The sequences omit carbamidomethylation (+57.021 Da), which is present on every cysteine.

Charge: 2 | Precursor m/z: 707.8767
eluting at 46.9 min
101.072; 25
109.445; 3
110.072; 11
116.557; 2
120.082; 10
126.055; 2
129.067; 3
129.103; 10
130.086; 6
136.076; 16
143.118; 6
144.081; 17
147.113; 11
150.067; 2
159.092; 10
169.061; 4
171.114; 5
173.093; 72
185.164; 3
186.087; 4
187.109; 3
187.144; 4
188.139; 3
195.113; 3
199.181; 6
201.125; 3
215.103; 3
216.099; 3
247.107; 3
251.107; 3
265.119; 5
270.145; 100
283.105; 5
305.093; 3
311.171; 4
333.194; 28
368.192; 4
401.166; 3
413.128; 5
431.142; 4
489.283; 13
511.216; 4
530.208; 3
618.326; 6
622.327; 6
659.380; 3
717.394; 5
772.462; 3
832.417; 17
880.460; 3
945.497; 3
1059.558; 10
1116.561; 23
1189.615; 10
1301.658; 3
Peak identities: y1 = 147.11, y2 = 333.19, y4 = 489.28, y5 = 618.33, y6 = 717.39, y7 = 832.42, y8 = 945.50, y10 = 1059.56, y11 = 1116.56, y13 = 1301.66, b2 = 171.11, y1-H2O = 129.10, y1-NH3 = 130.09, a2 = 143.12, int(DVEG) = 401.17, immonium Q = 101.07, immonium W = 159.09
Potential peptides:
  LGQGGGLDVEGVWK (prob. 0.90)
Calculated monoisotopic mass: 1413.7252 Da
Explained intensity: 35%
Precursor neutral mass: 1413.739 Da

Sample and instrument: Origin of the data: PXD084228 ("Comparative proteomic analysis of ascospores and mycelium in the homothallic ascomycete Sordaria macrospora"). Sample organism: Sordaria macrospora. Experimental condition: genotype: wild type; medium: SWG medium. enzyme=trypsin. These are HCD spectra acquired on Q Exactive HF.